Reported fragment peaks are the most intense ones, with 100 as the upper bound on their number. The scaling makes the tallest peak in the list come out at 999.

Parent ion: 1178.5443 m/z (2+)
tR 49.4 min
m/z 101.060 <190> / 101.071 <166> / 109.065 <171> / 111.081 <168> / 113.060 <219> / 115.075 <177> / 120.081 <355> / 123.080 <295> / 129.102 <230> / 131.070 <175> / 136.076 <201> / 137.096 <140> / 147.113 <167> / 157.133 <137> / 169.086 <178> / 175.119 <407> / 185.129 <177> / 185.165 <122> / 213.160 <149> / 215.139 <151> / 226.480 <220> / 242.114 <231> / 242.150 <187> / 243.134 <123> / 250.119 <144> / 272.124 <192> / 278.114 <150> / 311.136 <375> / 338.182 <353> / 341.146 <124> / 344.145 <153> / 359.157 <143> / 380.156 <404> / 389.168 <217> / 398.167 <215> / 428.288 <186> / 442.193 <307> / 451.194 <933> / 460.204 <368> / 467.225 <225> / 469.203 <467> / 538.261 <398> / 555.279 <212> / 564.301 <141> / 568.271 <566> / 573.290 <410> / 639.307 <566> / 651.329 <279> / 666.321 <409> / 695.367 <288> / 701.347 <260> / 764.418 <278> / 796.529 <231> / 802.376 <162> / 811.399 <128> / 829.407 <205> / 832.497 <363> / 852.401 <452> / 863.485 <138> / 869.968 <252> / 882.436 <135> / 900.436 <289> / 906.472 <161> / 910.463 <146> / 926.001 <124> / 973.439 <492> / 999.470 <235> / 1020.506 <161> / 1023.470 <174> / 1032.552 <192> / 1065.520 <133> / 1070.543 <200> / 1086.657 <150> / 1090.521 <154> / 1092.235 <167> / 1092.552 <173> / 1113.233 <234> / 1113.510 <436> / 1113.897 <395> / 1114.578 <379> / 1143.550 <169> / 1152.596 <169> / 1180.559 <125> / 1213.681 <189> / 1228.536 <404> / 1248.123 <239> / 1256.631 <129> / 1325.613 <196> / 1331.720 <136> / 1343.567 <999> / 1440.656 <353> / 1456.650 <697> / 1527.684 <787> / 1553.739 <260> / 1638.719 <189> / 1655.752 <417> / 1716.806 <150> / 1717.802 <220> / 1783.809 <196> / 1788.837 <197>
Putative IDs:
* TSAEALQQAIDDNFWQAEYR (confidence 99%)
Formula: C103H150N28O36
Calculated mass: 2355.0768 Da
Share of listed intensity explained: 40%
Bonds covered: 16 of 19
Precursor neutral mass: 2355.074 Da
Order not shown by the fragments: T1-E4
Assigned peaks: {"imm Q": 101.071, "imm F": 120.081, "imm Y": 136.076, "y1": 175.119, "b3-H2O": 242.114, "int. AEA": 272.124, "y2": 338.182, "int. IDD": 344.145, "int. SAEA": 359.157, "b4": 389.168, "b5-H2O": 442.193, "b5": 460.204, "y3": 467.225, "y4": 538.261, "b6-H2O": 555.279, "b6": 573.290, "y5": 666.321, "b7": 701.347, "b8-H2O": 811.399, "b8": 829.407, "y6": 852.401, "b9-H2O": 882.436, "b9": 900.436, "y7": 999.470, "y8": 1113.510, "y9": 1228.536, "y10": 1343.567, "y11": 1456.650, "y12": 1527.684, "y13-NH3": 1638.719, "y13": 1655.752, "y14": 1783.809}

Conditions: Protein cleavage by trypsin. Data were collected with HCD fragmentation on Orbitrap Exploris 480.